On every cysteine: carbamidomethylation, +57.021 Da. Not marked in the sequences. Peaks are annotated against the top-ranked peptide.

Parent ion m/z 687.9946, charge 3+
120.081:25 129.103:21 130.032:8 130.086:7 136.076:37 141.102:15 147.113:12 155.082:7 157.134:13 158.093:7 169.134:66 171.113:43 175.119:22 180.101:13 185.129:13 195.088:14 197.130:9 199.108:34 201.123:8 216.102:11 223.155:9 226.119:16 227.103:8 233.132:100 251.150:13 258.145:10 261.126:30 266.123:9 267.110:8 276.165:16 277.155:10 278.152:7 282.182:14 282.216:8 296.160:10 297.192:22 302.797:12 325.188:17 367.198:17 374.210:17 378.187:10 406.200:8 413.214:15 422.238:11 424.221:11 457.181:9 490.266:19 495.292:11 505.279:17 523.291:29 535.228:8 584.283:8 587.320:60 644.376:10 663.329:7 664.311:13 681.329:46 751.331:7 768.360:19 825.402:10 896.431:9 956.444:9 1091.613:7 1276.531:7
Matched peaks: 147.11 [y1], 413.21 [y3], 584.28 [y5], 681.33 [y6], 768.36 [y7], 956.44 [y9], 261.13 [b2], 374.21 [b3], 129.10 [y1-H2O], 130.09 [y1-NH3], 258.15 [y2-H2O], 663.33 [y6-H2O], 664.31 [y6-NH3], 751.33 [y7-NH3], 197.13 [b2-CH4SO], 233.13 [a2], 457.18 [HGFD internal], 535.23 [PGNHE internal], 120.08 [Imm-F], 136.08 [Imm-Y]
Top candidate: M(+15.99)IIYLHGFDSTSPGNHEK [0.90]
Mods: oxidation on M1 | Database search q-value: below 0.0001 | From protein: UPF0227 protein PMI0874 (PMI0874, B4EVE8) | Position in protein: 1-18 | Neutral mass: 2060.962 Da | Order not fixed by the main ion series: M1-I2, Y4-D9, S10-T11, G14-N15, H16-E17

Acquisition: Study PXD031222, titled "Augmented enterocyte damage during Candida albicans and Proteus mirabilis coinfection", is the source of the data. The study's record names Candida albicans and Proteus mirabilis HI4320. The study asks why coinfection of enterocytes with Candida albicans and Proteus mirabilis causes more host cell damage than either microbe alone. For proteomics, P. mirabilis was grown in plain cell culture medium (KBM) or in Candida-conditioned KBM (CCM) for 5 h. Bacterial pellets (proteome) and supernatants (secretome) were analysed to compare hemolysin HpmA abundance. Recorded for this sample: strain: HI4320; medium: KBM cell culture medium; treatment: none (unconditioned medium); time: 5 h. The protease here was trypsin. The mass spectrometer was Q Exactive HF.